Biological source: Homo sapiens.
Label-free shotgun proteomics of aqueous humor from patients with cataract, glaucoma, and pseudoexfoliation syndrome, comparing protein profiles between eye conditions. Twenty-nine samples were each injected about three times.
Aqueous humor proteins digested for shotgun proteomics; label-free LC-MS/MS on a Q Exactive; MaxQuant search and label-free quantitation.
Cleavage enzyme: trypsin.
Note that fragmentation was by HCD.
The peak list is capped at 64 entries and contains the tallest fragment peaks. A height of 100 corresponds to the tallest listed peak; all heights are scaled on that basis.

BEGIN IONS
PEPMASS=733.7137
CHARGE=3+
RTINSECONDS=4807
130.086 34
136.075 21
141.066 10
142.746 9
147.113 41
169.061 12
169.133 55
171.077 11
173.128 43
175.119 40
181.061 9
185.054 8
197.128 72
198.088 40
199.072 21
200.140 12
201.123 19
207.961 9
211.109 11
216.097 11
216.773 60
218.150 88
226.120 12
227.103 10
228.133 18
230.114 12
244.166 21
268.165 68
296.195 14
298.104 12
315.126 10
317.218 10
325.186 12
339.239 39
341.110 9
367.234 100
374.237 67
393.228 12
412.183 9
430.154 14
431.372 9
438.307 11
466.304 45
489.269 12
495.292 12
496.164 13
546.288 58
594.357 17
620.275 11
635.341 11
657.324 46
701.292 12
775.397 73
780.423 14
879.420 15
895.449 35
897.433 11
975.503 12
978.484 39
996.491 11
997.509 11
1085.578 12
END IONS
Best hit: VPVAVQGEDTVQSLTQGDGVAK via the M+1 peak
Confidence: highly likely, 90%
Runners-up: none found
Mods: none
Protein's organism: Homo sapiens
Observed mass: 2198.119 Da (M+1 peak)
Residues the ladder does not order: V1-P2, G7-E8, V11-Q12, S13-L14, T15-Q16
Labelled peaks: [(130.086, "y(1)-NH3"), (147.113, "y(1)"), (169.133, "a(2)"), (197.128, "b(2)"), (198.088, "QS-H2O internal"), (200.140, "y(2)-H2O"), (201.123, "y(2)-NH3"), (216.097, "QS internal"), (218.150, "y(2)"), (228.133, "VQ internal"), (230.114, "TQ internal"), (268.165, "PVA internal"), (296.195, "b(3)"), (317.218, "y(3)"), (339.239, "a(4)"), (367.234, "b(4)"), (374.237, "y(4)"), (430.154, "QGED internal"), (438.307, "a(5)"), (466.304, "b(5)"), (489.269, "y(5)"), (495.292, "PVAVQ internal"), (546.288, "y(6)"), (594.357, "b(6)"), (657.324, "y(7)-NH3"), (775.397, "y(8)"), (780.423, "b(8)"), (895.449, "b(9)"), (975.503, "y(10)"), (978.484, "b(10)-H2O"), (996.491, "b(10)")]